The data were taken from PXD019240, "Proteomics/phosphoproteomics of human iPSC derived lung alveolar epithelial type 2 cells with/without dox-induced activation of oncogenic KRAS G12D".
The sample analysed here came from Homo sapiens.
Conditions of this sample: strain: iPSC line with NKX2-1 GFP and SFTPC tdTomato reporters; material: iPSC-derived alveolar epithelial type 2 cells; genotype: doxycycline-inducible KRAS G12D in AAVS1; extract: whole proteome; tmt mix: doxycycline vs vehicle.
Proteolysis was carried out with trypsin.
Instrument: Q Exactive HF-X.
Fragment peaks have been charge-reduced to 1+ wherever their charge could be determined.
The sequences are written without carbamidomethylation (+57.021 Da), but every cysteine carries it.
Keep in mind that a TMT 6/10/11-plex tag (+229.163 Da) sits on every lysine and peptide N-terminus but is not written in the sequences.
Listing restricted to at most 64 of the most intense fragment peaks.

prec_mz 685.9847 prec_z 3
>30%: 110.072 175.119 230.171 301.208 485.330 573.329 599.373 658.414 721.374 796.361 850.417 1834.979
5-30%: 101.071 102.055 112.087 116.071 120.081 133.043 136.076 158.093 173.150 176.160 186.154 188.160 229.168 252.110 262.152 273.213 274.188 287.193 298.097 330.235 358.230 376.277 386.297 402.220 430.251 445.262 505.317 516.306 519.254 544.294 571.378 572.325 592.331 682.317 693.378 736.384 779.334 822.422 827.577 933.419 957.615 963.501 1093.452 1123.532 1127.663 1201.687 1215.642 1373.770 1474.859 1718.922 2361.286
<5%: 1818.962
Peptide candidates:
1) GASFEELCHNYTQDR, probability 0.99
Mods: only the fixed ones
Elemental formula: C84[13C]4H131N24[15N]O30S
Theoretical neutral mass: 2054.9319 Da
Precursor error: +0.2 ppm
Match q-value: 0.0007
Species: Homo sapiens
Precursor neutral mass: 2054.932 Da
Ions assigned:
230.171: intact tag
110.072: imm(H)
175.119: y1
850.417: b6
721.374: b5
796.361: y6
102.055: imm(E)
933.419: y7
592.331: b4
133.043: imm(C(cam))
445.262: b3
682.317: y5
120.081: imm(F)
963.501: b7
822.422: a6
136.076: imm(Y)
1093.452: y8
158.093: y1-NH3
693.378: a5
358.230: b2
519.254: y4
112.087: imm(R-NH3)
779.334: y6-NH3
1123.532: b8
330.235: a2
101.071: imm(Q)
287.193: b1